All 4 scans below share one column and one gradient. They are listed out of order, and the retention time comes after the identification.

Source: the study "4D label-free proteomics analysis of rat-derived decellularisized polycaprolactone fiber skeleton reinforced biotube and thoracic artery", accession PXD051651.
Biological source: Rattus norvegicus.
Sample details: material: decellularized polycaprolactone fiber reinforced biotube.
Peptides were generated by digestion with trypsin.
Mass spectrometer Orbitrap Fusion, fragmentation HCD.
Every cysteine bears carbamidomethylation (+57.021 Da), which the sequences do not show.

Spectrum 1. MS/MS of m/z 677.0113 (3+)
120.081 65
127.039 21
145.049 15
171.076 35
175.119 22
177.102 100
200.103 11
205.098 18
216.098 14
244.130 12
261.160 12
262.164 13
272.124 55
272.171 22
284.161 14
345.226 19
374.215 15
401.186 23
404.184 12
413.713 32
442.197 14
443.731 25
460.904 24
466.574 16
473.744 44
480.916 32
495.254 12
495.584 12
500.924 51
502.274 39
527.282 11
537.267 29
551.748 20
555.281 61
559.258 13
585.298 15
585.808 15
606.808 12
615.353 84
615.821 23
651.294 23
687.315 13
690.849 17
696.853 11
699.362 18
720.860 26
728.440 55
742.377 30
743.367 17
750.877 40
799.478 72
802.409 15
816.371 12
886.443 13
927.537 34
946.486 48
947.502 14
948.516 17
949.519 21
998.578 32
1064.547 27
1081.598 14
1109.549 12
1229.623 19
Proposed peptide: GPM(ox)VSAQESQAQAILQQAR (confidence 99%)
Matched peaks: y1 = 175.119; y3 = 374.215; y4 = 502.274; y5 = 615.353; y6 = 728.440; y7 = 799.478; y8 = 927.537; y9 = 998.578; b4 = 401.186; b6 = 559.258; b7 = 687.315; b6-CH4SO = 495.254
Elution time: 53.9 minutes

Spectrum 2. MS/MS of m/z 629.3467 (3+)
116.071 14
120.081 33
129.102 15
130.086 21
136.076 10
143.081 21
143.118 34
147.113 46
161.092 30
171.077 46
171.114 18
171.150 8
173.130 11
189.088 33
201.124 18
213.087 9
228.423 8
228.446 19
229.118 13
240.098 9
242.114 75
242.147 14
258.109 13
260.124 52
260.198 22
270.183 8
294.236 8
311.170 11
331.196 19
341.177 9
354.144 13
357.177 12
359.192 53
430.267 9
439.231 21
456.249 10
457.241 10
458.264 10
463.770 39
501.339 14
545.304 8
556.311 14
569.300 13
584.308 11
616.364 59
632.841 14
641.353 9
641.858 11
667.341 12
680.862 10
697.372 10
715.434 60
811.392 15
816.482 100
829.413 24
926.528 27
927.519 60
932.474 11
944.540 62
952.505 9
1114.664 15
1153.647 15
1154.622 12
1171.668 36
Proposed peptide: STAVVEQGGIQTVDQLIK (confidence 99%)
Matched peaks: y1 = 147.113; y2 = 260.198; y4 = 501.339; y5 = 616.364; y6 = 715.434; y7 = 816.482; y8 = 944.540; y11 = 1171.668; b2 = 189.088; b3 = 260.124; b4 = 359.192; b5 = 458.264; b9 = 829.413; y1-H2O = 129.102; y1-NH3 = 130.086; y8-H2O = 926.528; y8-NH3 = 927.519; y8-H2O++ = 463.770; y11-H2O = 1153.647; y12-NH3++ = 641.858; b2-H2O = 171.077; b3-H2O = 242.114; b4-H2O = 341.177; b9-H2O = 811.392; a2 = 161.092; a4 = 331.196; a5 = 430.267; internal-AV-CO = 143.118; internal-AV = 171.114; internal-TV-CO = 173.130; internal-TV = 201.124; internal-VE = 229.118; internal-EQ-H2O = 240.098; internal-IQ = 242.147; internal-EQ = 258.109; internal-AVV = 270.183; internal-VEQ = 357.177
Elution time: 74.1 minutes

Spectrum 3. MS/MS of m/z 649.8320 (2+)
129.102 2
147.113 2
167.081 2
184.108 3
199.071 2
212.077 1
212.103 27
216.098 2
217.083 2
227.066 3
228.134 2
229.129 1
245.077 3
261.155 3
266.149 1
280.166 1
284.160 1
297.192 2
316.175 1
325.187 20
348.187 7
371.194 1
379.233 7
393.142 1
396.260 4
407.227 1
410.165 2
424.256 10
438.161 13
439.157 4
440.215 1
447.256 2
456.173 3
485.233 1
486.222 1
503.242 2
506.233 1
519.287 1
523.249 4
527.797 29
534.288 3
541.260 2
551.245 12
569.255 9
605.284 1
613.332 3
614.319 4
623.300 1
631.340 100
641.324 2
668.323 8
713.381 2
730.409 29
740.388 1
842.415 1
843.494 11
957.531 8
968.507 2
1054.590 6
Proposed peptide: EDPNLVPSVSNK (confidence 99%)
Matched peaks: y1 = 147.113; y2 = 261.155; y3 = 348.187; y4 = 447.256; y5 = 534.288; y6 = 631.340; y6++ = 316.175; y7 = 730.409; y8 = 843.494; y9 = 957.531; y10 = 1054.590; y10++ = 527.797; b2 = 245.077; b4 = 456.173; b5 = 569.255; b6 = 668.323; y1-H2O = 129.102; y6-H2O = 613.332; y6-NH3 = 614.319; y7-NH3 = 713.381; y10-NH3++ = 519.287; b2-H2O = 227.066; b4-H2O = 438.161; b5-H2O = 551.245; a2 = 217.083; a5 = 541.260; parent-NH3++ = 641.324; internal-PN-CO = 184.108; internal-PN = 212.103; internal-NL = 228.134; internal-VPS-H2O = 266.149; internal-VPS = 284.160; internal-PNL = 325.187; internal-PSVS = 371.194; internal-PNLV = 424.256; internal-DPNL = 440.215; internal-PSVSN = 485.233
Elution time: 30.8 minutes

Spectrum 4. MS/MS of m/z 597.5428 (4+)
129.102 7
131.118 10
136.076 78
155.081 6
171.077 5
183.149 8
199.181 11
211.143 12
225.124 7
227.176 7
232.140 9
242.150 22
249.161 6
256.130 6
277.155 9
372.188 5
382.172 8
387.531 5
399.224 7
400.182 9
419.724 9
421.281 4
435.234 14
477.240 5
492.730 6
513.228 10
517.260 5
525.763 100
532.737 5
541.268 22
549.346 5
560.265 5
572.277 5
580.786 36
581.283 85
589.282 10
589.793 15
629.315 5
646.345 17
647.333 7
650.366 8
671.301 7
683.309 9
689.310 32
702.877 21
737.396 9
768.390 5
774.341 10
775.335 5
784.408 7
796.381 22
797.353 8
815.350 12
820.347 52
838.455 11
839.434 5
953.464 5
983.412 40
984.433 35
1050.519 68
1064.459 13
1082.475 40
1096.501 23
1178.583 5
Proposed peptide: KGGETSEMYLIQPDTSSKPYR (confidence 99%)
Matched peaks: y3 = 435.234; y5 = 650.366; y6 = 737.396; y7++ = 419.724; y8 = 953.464; y8++ = 477.240; y9 = 1050.519; y9++ = 525.763; y10 = 1178.583; y10++ = 589.793; y11++ = 646.345; y12++ = 702.877; y13++ = 784.408; b4 = 372.188; b6 = 560.265; b7 = 689.310; b8 = 820.347; b9 = 983.412; b10 = 1096.501; y10-H2O++ = 580.786; y10-NH3++ = 581.283; b7-H2O = 671.301; internal-LI-CO = 199.181; internal-LI = 227.176; internal-IQ = 242.150; internal-YL-CO = 249.161; internal-YL = 277.155; Imm-Y = 136.076
Elution time: 37.4 minutes